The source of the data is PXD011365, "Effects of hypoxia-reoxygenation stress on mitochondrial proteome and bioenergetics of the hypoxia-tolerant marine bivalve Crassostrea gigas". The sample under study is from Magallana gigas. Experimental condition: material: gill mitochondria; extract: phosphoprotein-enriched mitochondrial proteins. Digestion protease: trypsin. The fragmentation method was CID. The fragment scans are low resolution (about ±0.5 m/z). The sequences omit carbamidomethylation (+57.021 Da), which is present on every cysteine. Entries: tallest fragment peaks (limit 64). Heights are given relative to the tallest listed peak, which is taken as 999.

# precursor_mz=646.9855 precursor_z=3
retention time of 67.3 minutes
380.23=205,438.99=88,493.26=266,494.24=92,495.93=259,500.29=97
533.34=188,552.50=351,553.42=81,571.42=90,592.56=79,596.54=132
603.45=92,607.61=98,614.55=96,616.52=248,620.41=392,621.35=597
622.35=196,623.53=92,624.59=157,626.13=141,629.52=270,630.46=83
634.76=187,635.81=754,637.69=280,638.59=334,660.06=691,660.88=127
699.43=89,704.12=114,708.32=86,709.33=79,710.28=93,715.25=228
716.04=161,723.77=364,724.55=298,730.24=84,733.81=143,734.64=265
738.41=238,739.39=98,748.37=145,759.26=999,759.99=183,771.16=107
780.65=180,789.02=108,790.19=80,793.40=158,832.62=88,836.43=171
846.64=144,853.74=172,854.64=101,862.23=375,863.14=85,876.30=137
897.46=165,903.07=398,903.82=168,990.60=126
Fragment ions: 533.34 y5 | 620.41 y6 +S | 748.37 y7 +Q | 438.99 y8^2 +Q | 990.60 y9 +N | 495.93 y9^2 | 552.50 y10^2 +L | 616.52 y11^2 +Q | 660.06 y12^2 +S | 723.77 y13^2 +Q | 780.65 y14^2 +I | 862.23 y15^2 +Y | 380.23 b3 +SEY | 493.26 b4 +I | 621.35 b5 +Q | 708.32 b6 +S | 836.43 b7 +Q | 596.54 b10^2 +LNQ | 704.12 b12^2 +QS | 846.64 b15^2 +GDI | 494.24 b4 13C | 622.35 b5 13C
Proposed peptide: SEYIQSQLNQQSGDITK
How sure: very high, 99%
Mods: none; Elemental formula: C81H131N23O32; Theoretical neutral mass: 1937.9330 Da; Intensity explained: 41%; Cleavages seen: 12 of 16; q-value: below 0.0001; Protein: Uncharacterized protein (A0A8W8KMN9); Protein positions: 202-218; Order not fixed by the main ion series: S1-E2, G13-I15, T16-K17